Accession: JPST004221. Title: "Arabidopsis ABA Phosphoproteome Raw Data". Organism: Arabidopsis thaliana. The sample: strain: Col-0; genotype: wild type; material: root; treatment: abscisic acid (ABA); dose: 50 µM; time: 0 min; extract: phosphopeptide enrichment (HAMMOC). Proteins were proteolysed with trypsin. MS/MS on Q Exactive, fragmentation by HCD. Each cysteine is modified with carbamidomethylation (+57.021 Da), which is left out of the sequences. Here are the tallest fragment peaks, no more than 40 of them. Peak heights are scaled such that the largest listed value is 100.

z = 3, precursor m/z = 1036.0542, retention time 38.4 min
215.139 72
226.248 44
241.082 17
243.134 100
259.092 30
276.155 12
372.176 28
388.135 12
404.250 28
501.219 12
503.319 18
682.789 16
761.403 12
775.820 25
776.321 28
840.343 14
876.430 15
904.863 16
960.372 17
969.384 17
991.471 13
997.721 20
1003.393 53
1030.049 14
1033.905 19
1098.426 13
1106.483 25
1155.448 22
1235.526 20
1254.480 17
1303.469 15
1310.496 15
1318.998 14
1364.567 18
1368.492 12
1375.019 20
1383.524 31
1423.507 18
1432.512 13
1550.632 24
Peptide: IEEES(ph)ENEEEEEGEEEDDDEEVKEK
Estimated probability: 99%
Molecular formula: C119H181N28O67P | Calculated monoisotopic mass: 3105.1354 Da | Precursor mass error: +1.7 ppm | Matched intensity: 87% | Backbone bonds with an ion: 18 of 24 | Order not shown by the fragments: I1-E2, S5-E6, G13-E14, E24-K25
Annotation: 215.139 -> a2, 241.082 -> EE-H2O internal, 243.134 -> b2, 259.092 -> EE internal, 276.155 -> y2, 372.176 -> b3, 388.135 -> EEE internal, 404.250 -> y3, 501.219 -> b4, 503.319 -> y4, 682.789 -> y11²⁺, 761.403 -> y6, 775.820 -> y13²⁺, 776.321 -> y13²⁺+i, 840.343 -> y14²⁺, 876.430 -> y7, 904.863 -> y15²⁺, 960.372 -> y16-H2O²⁺, 969.384 -> y16²⁺, 1003.393 -> precursor-H3PO4³⁺, 1030.049 -> precursor-H2O³⁺, 1033.905 -> y17²⁺, 1098.426 -> y18²⁺, 1106.483 -> y9, 1155.448 -> y19²⁺, 1235.526 -> y10, 1254.480 -> y21-H3PO4²⁺, 1303.469 -> y21²⁺, 1318.998 -> y22-H3PO4²⁺, 1364.567 -> y11, 1383.524 -> y23-H3PO4²⁺, 1423.507 -> y23-H2O²⁺, 1432.512 -> y23²⁺, 1550.632 -> y13